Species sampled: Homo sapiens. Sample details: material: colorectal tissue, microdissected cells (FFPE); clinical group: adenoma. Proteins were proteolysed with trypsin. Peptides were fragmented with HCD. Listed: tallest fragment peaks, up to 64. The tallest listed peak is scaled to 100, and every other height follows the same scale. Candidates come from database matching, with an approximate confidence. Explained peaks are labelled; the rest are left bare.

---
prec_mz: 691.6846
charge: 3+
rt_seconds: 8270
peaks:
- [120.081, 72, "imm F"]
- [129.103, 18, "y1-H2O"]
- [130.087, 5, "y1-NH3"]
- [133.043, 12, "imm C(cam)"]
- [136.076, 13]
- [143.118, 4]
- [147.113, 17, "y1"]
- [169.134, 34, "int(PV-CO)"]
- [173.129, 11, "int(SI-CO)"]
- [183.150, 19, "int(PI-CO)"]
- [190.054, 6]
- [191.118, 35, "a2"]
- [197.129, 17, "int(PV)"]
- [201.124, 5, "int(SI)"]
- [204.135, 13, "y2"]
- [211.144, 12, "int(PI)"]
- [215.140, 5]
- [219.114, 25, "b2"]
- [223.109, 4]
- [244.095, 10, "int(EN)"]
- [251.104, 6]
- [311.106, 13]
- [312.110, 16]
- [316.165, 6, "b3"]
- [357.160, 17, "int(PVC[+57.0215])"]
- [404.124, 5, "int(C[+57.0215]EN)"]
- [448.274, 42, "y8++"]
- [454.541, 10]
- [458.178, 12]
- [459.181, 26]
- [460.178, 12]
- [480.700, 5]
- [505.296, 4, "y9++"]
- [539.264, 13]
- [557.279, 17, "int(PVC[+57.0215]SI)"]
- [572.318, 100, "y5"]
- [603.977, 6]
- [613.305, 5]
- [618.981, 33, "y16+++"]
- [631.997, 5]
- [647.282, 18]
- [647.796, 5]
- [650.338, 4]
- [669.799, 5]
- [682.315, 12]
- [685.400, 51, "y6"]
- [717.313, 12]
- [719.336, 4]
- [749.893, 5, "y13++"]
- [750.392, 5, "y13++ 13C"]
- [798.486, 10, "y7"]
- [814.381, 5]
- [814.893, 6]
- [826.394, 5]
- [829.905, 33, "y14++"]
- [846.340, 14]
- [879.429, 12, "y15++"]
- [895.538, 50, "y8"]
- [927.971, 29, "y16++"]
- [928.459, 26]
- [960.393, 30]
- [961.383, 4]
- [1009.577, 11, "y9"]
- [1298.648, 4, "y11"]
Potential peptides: {"FAPVC[+57.0215]SIC[+57.0215]ENPIIPRDGK": "99%"}
Mods: carbamidomethylation on C5 and carbamidomethylation on C8 | Monoisotopic mass: 2072.0183 Da | Matched intensity: 70%